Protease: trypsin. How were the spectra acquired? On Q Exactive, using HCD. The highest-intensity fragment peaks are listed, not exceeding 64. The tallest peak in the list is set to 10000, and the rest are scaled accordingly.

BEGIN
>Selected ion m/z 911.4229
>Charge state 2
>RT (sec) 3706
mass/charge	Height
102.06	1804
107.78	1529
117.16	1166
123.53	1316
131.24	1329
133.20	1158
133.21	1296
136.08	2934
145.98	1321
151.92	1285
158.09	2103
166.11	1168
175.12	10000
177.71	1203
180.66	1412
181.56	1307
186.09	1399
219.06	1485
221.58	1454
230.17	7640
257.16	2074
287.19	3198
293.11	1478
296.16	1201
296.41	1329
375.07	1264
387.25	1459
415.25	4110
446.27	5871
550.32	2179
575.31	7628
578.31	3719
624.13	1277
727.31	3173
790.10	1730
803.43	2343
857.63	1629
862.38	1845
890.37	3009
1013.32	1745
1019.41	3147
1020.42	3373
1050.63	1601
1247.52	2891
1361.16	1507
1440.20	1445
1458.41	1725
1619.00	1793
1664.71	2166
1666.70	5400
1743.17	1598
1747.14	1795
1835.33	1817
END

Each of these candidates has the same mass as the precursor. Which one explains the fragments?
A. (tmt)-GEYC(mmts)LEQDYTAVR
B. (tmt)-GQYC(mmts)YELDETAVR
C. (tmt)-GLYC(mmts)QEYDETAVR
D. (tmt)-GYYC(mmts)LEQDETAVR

B, that is, (tmt)-GQYC(mmts)YELDETAVR. Per candidate, the matched b and y ions number 3 for A, 11 for B, 5 for C and 5 for D.

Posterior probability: 0.99
Peaks accounted for:
175.12	y1
446.27	y4
575.31	y5
803.43	y7
287.19	b1
415.25	b2
578.31	b3
727.31	b4
890.37	b5
1019.41	b6
1247.52	b8
158.09	y1-NH3
257.16	y2-NH3
387.25	a2
550.32	a3
862.38	a5
293.11	internal YE
102.06	imm. E
136.08	imm. Y
230.17	cleaved tag
1020.42	b6 isotope